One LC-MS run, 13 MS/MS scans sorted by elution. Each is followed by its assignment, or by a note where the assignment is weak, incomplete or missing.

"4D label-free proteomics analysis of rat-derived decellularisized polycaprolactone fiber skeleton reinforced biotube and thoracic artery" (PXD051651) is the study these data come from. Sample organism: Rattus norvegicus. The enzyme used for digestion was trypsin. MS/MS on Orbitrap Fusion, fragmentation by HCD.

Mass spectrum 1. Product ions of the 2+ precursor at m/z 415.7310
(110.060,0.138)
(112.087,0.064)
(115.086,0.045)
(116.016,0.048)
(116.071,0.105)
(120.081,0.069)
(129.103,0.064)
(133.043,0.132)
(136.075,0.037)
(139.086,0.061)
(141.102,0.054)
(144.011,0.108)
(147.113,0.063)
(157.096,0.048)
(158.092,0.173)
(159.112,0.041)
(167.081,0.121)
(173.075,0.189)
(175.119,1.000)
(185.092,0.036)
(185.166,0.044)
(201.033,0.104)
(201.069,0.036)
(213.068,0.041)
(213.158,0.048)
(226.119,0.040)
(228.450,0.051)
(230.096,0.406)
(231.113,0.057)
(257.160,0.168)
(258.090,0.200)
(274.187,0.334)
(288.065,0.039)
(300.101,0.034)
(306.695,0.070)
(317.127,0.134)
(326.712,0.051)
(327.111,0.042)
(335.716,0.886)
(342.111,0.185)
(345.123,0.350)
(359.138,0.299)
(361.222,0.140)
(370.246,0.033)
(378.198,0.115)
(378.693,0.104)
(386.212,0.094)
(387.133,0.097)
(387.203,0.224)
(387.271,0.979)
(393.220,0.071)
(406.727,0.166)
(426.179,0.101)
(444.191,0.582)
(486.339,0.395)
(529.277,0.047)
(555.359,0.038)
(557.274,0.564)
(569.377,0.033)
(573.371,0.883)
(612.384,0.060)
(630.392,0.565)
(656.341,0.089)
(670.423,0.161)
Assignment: M(ox)APQLVR
ID confidence: speculative
Alternatives: none in contention
Assigned peaks: 175.119 (y1), 274.187 (y2), 387.271 (y3), 612.384 (y5), 306.695 (y5 2+), 444.191 (b4), 557.274 (b5), 656.341 (b6), 158.092 (y1-NH3), 257.160 (y2-NH3), 370.246 (y3-NH3), 201.069 (b2-H2O), 426.179 (b4-H2O), 529.277 (a5), 406.727 (precursor-H2O 2+), 112.087 (Imm-R-NH3)

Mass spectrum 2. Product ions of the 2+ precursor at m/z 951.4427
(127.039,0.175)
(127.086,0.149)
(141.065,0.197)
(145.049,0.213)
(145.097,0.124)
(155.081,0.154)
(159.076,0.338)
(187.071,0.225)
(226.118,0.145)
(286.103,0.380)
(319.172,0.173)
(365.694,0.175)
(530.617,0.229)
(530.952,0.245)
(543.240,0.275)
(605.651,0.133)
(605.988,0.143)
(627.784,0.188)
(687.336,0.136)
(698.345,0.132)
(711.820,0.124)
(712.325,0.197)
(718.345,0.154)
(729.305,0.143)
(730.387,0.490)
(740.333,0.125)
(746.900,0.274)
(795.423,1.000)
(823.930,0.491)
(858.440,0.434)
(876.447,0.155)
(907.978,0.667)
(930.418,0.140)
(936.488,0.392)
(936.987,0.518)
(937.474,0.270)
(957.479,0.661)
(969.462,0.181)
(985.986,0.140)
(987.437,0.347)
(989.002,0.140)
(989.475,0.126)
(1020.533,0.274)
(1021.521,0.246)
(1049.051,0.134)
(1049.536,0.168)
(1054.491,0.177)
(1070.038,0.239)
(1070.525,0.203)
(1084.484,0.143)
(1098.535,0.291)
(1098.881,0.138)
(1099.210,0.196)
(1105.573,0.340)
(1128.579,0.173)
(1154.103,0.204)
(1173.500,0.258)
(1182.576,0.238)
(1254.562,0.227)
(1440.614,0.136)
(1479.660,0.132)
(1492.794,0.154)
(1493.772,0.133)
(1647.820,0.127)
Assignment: none found

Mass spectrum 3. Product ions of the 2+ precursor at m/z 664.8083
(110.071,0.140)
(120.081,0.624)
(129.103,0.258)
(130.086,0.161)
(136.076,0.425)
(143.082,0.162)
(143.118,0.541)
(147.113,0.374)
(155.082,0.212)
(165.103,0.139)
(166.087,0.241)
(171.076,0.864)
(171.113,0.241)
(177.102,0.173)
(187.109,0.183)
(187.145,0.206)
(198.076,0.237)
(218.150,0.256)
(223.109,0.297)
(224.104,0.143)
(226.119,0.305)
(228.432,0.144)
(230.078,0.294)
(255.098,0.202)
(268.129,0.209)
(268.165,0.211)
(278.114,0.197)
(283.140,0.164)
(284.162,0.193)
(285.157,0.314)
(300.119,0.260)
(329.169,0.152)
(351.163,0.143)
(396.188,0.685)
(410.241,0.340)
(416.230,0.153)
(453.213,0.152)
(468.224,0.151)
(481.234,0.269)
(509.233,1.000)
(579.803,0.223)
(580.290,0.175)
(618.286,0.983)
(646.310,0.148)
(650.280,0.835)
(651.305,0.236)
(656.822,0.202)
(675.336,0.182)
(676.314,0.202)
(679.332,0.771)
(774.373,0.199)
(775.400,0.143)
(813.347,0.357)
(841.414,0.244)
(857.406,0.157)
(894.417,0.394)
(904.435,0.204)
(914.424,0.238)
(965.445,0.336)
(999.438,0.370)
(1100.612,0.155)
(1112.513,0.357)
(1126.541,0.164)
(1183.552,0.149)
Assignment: unidentified

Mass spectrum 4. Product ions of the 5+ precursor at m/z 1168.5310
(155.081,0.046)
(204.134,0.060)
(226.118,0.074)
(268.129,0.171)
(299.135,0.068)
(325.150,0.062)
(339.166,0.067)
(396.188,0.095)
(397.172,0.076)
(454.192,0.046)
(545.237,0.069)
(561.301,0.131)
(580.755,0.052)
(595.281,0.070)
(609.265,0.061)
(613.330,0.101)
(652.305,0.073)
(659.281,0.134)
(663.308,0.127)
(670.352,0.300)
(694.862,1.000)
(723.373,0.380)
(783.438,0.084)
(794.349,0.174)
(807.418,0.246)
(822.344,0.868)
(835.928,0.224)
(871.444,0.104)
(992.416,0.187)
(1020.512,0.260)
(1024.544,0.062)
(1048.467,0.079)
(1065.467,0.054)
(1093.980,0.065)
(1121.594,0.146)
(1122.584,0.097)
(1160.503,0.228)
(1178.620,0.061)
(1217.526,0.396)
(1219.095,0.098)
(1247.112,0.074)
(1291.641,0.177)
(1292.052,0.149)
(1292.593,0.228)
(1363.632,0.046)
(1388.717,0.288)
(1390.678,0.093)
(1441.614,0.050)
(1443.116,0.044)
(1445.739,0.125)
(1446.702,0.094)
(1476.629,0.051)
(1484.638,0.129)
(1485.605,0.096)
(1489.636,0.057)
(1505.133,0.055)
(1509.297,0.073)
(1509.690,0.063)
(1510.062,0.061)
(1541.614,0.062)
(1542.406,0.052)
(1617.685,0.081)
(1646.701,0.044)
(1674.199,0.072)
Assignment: not identified

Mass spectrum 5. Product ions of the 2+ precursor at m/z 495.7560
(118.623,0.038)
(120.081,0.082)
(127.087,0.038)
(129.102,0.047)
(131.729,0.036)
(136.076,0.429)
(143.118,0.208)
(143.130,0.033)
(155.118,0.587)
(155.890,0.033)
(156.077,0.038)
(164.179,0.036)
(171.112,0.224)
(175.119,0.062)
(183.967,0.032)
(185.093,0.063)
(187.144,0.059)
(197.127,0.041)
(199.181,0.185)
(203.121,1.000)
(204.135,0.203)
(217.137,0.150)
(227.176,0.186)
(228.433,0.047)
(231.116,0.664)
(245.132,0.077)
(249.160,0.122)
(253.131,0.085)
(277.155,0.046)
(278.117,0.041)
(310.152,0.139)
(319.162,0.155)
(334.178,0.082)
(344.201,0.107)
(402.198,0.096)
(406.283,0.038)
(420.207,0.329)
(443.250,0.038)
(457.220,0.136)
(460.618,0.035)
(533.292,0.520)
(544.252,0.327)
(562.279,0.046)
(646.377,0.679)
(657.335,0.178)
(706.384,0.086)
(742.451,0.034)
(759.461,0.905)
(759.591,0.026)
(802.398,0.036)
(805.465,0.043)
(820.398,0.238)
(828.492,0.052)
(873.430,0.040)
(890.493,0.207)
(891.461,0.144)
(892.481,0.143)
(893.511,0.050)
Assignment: no confident match
Part of the spectrum fits: VMILITDGK (2+), giving 204.135 (y2), 231.116 (b2), 319.162 (y3), 344.201 (b3), 420.207 (y4), 533.292 (y5), 646.377 (y6), 759.461 (y7)

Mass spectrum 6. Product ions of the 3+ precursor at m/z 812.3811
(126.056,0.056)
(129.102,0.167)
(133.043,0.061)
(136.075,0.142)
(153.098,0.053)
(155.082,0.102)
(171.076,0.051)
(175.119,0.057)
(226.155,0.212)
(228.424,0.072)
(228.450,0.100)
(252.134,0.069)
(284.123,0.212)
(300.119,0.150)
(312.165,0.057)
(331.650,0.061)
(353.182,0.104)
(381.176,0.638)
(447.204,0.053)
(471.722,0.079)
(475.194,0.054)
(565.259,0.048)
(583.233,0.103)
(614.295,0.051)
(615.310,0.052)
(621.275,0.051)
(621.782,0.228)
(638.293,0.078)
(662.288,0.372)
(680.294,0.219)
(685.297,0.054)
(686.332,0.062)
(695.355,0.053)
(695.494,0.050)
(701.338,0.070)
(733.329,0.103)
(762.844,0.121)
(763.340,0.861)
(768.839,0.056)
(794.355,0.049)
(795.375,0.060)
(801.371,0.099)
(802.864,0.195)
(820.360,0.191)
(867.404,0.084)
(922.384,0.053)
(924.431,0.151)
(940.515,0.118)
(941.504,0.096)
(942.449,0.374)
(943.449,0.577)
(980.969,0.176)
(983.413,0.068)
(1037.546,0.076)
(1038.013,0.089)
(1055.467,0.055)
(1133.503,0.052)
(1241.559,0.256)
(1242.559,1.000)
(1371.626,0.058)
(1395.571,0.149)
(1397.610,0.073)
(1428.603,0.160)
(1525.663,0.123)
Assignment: GGSC(cam)LLNIPKPDEAYSAPSC(cam)GNK
ID confidence: good
Alternatives: none in contention
PTMs: carbamidomethylation on C4 and carbamidomethylation on C20
Error: -1.7 ppm
Intensity explained: 19%
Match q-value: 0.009
Assigned peaks: 662.288 (y6), 331.650 (y6 2+), 733.329 (y7), 820.360 (y8), 983.413 (y9), 1395.571 (y13), 867.404 (y16 2+), 924.431 (y17 2+), 980.969 (y18 2+), 475.194 (b5), 129.102 (y1-H2O), 685.297 (b7-NH3), 133.043 (Imm-C(cam)), 136.075 (Imm-Y)

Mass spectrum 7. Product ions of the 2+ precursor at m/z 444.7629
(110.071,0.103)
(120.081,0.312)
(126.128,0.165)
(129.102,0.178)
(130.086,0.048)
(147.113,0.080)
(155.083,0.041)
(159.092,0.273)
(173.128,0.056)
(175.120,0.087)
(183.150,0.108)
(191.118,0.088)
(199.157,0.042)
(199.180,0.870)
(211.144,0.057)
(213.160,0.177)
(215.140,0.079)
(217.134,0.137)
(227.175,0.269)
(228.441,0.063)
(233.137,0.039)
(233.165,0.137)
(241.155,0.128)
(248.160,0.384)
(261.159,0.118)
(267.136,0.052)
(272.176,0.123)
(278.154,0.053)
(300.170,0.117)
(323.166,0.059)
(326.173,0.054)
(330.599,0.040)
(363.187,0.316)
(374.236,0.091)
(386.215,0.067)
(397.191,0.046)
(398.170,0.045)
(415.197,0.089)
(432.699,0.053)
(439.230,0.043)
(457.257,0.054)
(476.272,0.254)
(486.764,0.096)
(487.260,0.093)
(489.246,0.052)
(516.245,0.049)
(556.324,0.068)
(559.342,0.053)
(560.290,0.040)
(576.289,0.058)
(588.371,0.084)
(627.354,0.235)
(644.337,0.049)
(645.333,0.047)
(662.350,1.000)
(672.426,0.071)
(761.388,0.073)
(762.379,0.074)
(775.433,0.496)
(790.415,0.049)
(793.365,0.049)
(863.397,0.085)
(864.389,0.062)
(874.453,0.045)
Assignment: LLWIDTK
ID confidence: good
Alternatives: none in contention
PTMs: none
Error: -0.5 ppm
Intensity explained: 55%
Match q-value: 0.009
Assigned peaks: 147.113 (y1), 248.160 (y2), 363.187 (y3), 476.272 (y4), 662.350 (y5), 775.433 (y6), 227.175 (b2), 129.102 (y1-H2O), 130.086 (y1-NH3), 644.337 (y5-H2O), 323.166 (y5-NH3 2+), 199.180 (a2), 272.176 (int. LW-CO), 300.170 (int. LW), 415.197 (int. WID), 516.245 (int. WIDT), 159.092 (Imm-W)

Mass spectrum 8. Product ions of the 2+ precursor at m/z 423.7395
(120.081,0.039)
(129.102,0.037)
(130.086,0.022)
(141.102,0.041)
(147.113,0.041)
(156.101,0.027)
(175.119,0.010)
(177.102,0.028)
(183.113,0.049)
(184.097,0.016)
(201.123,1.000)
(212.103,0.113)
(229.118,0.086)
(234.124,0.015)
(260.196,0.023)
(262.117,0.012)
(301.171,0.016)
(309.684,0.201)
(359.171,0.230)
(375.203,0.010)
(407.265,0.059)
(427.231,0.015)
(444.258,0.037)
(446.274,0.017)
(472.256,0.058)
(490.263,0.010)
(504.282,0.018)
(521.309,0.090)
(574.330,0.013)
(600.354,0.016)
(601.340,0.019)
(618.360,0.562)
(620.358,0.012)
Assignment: DLPNFLK
ID confidence: good
Alternatives: none in contention
PTMs: none
Error: -0.3 ppm
Intensity explained: 90%
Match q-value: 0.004
Assigned peaks: 147.113 (y1), 260.196 (y2), 407.265 (y3), 521.309 (y4), 618.360 (y5), 309.684 (y5 2+), 229.118 (b2), 129.102 (y1-H2O), 130.086 (y1-NH3), 504.282 (y4-NH3), 601.340 (y5-NH3), 301.171 (y5-NH3 2+), 201.123 (a2), 212.103 (int. PN), 234.124 (int. NF-CO), 262.117 (int. NF), 359.171 (int. PNF), 375.203 (int. NFL), 472.256 (int. LPNF), 120.081 (Imm-F)

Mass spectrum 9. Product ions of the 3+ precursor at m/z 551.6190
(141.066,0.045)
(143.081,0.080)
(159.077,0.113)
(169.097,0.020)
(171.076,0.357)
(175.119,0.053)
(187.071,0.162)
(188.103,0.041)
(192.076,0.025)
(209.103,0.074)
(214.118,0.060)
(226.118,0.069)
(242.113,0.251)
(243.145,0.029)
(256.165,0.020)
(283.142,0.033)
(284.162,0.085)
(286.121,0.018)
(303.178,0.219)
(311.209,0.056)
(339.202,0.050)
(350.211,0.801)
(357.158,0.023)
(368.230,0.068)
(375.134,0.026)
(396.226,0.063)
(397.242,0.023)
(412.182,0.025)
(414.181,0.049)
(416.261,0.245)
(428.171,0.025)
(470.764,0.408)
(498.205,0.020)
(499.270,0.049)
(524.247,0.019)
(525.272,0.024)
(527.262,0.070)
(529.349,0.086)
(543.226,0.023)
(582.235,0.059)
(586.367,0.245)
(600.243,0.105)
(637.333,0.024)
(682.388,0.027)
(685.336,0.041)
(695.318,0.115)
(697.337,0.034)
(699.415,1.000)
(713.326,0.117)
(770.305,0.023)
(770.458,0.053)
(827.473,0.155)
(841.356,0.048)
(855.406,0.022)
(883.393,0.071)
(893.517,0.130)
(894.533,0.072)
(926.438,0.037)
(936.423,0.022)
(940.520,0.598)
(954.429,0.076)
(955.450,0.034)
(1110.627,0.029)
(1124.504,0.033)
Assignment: not identified

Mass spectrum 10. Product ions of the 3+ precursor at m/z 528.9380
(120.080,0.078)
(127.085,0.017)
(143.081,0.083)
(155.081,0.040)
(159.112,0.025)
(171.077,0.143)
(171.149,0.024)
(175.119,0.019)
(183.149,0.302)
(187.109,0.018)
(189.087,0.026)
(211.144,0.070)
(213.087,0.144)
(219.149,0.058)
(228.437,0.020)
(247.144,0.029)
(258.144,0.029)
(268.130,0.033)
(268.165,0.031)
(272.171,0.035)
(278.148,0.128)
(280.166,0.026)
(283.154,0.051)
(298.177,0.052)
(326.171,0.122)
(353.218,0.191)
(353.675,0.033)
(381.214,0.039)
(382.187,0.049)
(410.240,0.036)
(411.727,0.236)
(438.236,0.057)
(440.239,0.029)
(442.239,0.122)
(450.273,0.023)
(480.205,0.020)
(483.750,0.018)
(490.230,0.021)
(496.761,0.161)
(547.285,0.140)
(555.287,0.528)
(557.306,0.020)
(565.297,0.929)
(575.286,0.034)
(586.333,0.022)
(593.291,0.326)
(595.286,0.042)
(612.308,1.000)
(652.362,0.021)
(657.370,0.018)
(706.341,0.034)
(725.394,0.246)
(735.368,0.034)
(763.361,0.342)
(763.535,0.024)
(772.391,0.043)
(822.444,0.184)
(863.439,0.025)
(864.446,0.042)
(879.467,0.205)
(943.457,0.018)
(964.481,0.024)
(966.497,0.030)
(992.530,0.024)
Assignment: unknown

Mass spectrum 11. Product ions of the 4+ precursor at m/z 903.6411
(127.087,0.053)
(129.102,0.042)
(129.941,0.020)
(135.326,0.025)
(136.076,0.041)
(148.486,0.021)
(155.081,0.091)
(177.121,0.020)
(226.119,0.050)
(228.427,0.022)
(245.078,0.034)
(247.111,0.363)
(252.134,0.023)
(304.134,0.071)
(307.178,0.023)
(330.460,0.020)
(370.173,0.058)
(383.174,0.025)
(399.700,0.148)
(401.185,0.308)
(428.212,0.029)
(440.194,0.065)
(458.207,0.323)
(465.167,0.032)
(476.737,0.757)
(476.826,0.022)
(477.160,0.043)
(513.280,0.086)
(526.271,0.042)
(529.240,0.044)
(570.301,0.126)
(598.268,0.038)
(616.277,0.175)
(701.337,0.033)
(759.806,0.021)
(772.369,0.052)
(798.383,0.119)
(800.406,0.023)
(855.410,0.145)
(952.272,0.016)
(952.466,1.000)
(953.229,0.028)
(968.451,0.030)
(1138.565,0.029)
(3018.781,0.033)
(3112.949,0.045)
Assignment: no peptide assigned

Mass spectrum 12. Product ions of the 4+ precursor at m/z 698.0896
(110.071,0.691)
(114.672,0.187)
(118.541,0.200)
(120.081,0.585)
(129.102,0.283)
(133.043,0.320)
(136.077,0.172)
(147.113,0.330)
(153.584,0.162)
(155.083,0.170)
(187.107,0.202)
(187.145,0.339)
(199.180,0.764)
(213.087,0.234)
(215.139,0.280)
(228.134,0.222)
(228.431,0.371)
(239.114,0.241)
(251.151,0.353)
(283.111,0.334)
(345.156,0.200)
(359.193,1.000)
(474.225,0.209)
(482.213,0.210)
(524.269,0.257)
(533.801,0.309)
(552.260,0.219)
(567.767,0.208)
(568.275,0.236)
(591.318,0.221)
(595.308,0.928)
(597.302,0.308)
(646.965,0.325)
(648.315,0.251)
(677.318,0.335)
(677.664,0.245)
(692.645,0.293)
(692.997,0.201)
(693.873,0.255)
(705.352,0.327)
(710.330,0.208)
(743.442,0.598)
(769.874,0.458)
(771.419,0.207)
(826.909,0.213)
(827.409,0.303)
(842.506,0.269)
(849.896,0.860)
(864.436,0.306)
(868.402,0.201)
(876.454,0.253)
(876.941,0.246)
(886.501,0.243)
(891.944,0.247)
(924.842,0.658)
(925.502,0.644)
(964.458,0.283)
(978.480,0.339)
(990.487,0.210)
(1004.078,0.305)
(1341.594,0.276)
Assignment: LHC(cam)LAPTANIC(cam)EDIIC(cam)HALLDPDK
ID confidence: firm
Alternatives: none in contention
PTMs: carbamidomethylation on C3, carbamidomethylation on C11 and carbamidomethylation on C16
Error: -1.9 ppm
Intensity explained: 35%
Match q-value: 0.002
Assigned peaks: 147.113 (y1), 359.193 (y3), 474.225 (y4), 771.419 (y7), 705.352 (y12 2+), 769.874 (y13 2+), 849.896 (y14 2+), 251.151 (b2), 524.269 (b4), 595.308 (b5), 864.436 (b8), 978.480 (b9), 129.102 (y1-H2O), 345.156 (int. C(cam)LA), 110.071 (Imm-H), 133.043 (Imm-C(cam))

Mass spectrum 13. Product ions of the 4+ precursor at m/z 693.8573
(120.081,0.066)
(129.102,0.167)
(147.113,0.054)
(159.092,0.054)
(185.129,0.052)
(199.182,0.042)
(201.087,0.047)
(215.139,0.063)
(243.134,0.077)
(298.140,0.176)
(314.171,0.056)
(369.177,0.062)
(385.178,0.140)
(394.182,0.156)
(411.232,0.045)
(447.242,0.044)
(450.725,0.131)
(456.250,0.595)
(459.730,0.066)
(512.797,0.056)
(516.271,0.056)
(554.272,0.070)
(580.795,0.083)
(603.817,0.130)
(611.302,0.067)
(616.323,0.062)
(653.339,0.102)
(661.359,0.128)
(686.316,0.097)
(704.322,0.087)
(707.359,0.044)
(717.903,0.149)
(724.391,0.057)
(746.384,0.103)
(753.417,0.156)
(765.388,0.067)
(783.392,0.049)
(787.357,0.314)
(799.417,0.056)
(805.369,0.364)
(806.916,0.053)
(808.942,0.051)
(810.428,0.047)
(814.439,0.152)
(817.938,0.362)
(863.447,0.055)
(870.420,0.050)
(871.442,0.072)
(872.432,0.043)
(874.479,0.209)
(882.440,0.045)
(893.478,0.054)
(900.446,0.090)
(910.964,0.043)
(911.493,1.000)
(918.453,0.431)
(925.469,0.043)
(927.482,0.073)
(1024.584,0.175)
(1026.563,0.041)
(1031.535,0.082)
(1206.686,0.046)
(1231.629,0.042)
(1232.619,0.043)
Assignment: no peptide assigned